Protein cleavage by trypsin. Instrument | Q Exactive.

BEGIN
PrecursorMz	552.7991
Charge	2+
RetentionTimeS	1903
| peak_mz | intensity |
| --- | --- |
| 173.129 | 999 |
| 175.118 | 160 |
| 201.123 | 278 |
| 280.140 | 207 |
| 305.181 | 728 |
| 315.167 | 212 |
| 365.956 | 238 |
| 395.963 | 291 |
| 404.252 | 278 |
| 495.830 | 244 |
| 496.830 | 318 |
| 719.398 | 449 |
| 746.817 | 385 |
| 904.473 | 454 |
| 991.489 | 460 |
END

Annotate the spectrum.
173.129 = a2, 201.123 = b2, 305.181 = y3, 315.167 = b3, 404.252 = y4, 719.398 = y7, 904.473 = y9

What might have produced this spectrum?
{"ISNASEVVASK": 0.99}

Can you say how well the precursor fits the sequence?
The calculated m/z is 552.7984, so the error is +1.3 ppm.

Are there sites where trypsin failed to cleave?
No missed sites.